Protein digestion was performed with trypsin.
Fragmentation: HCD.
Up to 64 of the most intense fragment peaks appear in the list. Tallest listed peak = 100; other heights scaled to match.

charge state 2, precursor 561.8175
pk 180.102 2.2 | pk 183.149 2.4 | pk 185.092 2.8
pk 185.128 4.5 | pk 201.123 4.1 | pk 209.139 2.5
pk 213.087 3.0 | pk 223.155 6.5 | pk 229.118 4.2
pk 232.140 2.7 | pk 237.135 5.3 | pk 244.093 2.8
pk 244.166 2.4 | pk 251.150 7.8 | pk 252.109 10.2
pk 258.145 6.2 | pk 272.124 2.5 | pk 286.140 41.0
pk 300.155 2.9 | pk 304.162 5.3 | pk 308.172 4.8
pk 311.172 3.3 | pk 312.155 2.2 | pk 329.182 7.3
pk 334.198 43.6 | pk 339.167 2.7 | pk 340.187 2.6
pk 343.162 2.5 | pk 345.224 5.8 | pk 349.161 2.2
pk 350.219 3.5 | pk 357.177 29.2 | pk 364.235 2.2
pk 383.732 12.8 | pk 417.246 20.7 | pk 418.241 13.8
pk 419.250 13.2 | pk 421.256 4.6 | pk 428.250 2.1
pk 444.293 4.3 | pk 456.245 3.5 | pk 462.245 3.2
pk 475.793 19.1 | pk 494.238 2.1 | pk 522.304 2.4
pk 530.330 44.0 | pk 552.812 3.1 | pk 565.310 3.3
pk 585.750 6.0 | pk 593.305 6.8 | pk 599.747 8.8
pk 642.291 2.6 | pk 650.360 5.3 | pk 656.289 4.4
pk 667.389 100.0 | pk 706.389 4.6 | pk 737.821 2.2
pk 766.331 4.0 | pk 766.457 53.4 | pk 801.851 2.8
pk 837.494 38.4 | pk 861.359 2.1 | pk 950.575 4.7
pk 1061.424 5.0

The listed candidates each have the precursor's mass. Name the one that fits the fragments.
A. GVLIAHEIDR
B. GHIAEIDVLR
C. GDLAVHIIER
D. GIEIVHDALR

GDLAVHIIER (C).

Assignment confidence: 0.99
Fragment assignments:
- internal LA, 185.128
- internal DL-CO, 201.123
- internal VH-CO, 209.139
- internal HI-CO, 223.155
- internal DL, 229.118
- internal VH, 237.135
- internal HI, 251.150
- a3, 258.145
- b3, 286.140
- internal DLA, 300.155
- y2, 304.162
- internal AVH, 308.172
- a4, 329.182
- y5 2+, 334.198
- b4-H2O, 339.167
- internal VHI, 350.219
- b4, 357.177
- internal HII, 364.235
- y6 2+, 383.732
- y3, 417.246
- y7 2+, 419.250
- internal LAVH, 421.256
- a5, 428.250
- b5, 456.245
- y8 2+, 475.793
- y4, 530.330
- p-H2O 2+, 552.812
- a6, 565.310
- b6, 593.305
- y5-NH3, 650.360
- y5, 667.389
- b7, 706.389
- y6, 766.457
- y7, 837.494
- y8, 950.575